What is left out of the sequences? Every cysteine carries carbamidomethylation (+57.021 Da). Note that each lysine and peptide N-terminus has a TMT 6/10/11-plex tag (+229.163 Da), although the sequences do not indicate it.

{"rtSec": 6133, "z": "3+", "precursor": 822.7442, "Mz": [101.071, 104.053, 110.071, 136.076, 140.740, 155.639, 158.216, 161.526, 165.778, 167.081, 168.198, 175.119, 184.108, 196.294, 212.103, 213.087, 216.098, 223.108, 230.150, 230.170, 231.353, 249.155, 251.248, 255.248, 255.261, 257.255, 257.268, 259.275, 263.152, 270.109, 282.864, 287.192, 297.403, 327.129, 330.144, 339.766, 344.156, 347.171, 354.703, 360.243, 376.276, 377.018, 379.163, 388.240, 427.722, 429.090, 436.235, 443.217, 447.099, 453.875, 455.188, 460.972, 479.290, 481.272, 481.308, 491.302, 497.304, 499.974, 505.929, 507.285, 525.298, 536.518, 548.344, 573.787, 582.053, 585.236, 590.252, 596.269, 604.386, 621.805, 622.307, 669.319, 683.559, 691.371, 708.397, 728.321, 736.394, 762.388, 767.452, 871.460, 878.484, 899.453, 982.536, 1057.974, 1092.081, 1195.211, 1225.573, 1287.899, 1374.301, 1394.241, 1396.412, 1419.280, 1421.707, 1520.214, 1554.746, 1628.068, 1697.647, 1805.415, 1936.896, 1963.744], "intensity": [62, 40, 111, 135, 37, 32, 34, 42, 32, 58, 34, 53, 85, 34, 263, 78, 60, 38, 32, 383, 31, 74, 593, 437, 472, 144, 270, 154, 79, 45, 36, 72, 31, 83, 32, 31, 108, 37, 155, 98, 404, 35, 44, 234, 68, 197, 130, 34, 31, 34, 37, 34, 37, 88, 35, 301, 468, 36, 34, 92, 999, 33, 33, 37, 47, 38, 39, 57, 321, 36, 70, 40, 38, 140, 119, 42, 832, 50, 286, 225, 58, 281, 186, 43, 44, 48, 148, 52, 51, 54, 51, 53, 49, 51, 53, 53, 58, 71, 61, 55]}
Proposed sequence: GTHPNYPDGGQMSQYLDK (confidence 0.99)
Error: +2.3 ppm | Bonds covered: 11 of 17 | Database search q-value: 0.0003 | Observed mass: 2465.211 Da
Ions assigned: 525.30 b3, 736.39 b5, 497.30 a3, 376.28 y1, 230.17 whole tag, 604.39 y3, 491.30 y2, 767.45 y4, 899.45 b6, 212.10 internal PN, 388.24 b2, 871.46 a6, 982.54 y6, 1225.57 b10, 136.08 Y immonium, 708.40 a5, 110.07 H immonium, 360.24 a2, 507.29 b3-18, 184.11 internal PN-28, 327.13 internal PDGG, 263.15 b3^2, 213.09 internal PD, 287.19 b1, 101.07 Q immonium, 216.10 internal SQ, 878.48 y5-17, 270.11 internal PDG, 379.16 internal SQY, 104.05 M immonium, 455.19 internal PDGGQ

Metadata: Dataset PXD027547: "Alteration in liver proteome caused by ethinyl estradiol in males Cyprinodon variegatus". Sample: Cyprinodon variegatus. The sample: run type: fraction series; material: liver; sex: male; TMT mix: 5 ethinyl estradiol 100 ng/L pools and 5 solvent control (DMSO) pools; time: 7 days exposure. Proteolysis: trypsin. The instrument was LTQ Orbitrap Elite.